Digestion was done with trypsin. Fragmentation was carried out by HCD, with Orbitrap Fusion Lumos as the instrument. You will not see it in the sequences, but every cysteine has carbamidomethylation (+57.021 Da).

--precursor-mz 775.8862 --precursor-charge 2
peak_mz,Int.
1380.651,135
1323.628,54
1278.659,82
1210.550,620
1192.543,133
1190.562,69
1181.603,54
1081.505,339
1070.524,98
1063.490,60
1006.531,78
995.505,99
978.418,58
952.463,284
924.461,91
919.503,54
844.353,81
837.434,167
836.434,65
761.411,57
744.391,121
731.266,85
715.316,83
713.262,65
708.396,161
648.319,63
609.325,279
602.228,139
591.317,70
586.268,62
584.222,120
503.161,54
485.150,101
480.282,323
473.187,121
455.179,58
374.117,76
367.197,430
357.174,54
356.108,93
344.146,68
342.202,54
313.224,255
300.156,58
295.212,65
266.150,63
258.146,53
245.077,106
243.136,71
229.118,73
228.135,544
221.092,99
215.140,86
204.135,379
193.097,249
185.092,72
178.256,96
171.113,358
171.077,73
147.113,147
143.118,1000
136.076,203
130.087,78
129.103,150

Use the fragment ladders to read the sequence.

Precursor m/z 775.8862 at 2+ works out to 1549.758 Da neutral mass.

Reading the y ions from the C-terminus, with water plus a proton (19.018) as the start:
y1 147.113: +128.095 = K
y2 204.135: +57.022 = G
y3 367.197: +163.062 = Y
y4 480.282: +113.085 = L/I
y5 609.325: +129.043 = E
y6 708.396: +99.071 = V
y7 837.434: +129.038 = E
y8 952.463: +115.029 = D
y9 1081.505: +129.042 = E
y10 1210.550: +129.045 = a mass that would fit E
y11 1323.628: +113.078 = L/I
y12 1380.651: +57.023 = G
Gap between the last y ion and the whole peptide (MH+): 170.11 = possibly A + V, or G + L/I

With a proton (1.007) as the starting point, the b ladder from the N-terminus reads:
b2 171.113: +170.106 = possibly A + V, or G + L/I
b3 228.135: +57.022 = G

What the steps support is [170.106]GL[129.045]EDEVELYGK; they leave the rest open. Mass does not tell L from I, so L stands for either.

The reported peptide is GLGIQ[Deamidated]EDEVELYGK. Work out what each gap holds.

170.106: GL, 170.106 by calculation
129.045: Q[Deamidated], 129.043 by calculation
Calculated mass 1549.751 Da; observed 1549.758 Da.

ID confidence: 0.99
Annotated peaks: y1-H2O = 129.103 | y1-NH3 = 130.087 | immonium Y = 136.076 | a2 = 143.118 | y1 = 147.113 | b2 = 171.113 | YG-CO internal = 193.097 | y2 = 204.135 | IQ[Deamidated]-CO internal = 215.140 | YG internal = 221.092 | b3 = 228.135 | EV internal = 229.118 | IQ[Deamidated] internal = 243.136 | ED internal = 245.077 | GIQ[Deamidated] internal = 300.156 | VEL internal = 342.202 | DEV internal = 344.146 | Q[Deamidated]ED-H2O internal = 356.108 | y3 = 367.197 | Q[Deamidated]ED internal = 374.117 | EDEV internal = 473.187 | y4 = 480.282 | Q[Deamidated]EDE internal = 503.161 | y5-H2O = 591.317 | y5 = 609.325 | y6 = 708.396 | y7 = 837.434 | y8 = 952.463 | y9-H2O = 1063.490 | y9 = 1081.505 | y10-H2O = 1192.543 | y10 = 1210.550 | y11 = 1323.628 | y12 = 1380.651